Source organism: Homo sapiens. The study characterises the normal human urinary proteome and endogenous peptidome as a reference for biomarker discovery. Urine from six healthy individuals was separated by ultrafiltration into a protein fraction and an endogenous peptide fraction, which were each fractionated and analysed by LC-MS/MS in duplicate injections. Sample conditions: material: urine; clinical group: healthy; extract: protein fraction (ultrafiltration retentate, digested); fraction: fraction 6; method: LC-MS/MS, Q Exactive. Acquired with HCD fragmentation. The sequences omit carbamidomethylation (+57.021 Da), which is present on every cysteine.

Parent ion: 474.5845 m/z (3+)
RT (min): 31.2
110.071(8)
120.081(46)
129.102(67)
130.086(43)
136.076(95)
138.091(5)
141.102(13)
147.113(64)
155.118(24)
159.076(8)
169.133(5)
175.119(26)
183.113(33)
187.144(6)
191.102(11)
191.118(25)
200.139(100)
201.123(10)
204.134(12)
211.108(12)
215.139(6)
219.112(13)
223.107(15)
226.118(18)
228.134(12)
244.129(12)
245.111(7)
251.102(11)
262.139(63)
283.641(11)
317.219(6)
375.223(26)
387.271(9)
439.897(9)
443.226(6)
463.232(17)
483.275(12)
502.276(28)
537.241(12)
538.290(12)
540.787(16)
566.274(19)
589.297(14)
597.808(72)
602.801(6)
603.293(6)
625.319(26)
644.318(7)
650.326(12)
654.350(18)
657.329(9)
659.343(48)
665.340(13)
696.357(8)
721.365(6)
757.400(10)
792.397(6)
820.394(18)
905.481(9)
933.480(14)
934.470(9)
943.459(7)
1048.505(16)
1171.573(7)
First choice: NLNDRLASYLDK (99%)
Modifications: none; Calculated monoisotopic mass: 1420.7310 Da; Mass error: +0.4 ppm; Share of listed intensity explained: 55%; Measured neutral mass: 1420.732 Da; Residues the ladder does not order: R5-L6
Ions assigned: 129.102 -> y1-H2O, 130.086 -> y1-NH3, 136.076 -> imm(Y), 147.113 -> y1, 159.076 -> internal-AS, 200.139 -> a2, 211.108 -> b2-NH3, 223.107 -> internal-SY-CO, 228.134 -> b2, 244.129 -> y2-H2O, 245.111 -> y2-NH3, 251.102 -> internal-SY, 262.139 -> y2, 375.223 -> y3, 483.275 -> y8++, 538.290 -> y4, 540.787 -> y9++, 589.297 -> y10-NH3++, 597.808 -> y10++, 625.319 -> y5, 654.350 -> y11++, 696.357 -> y6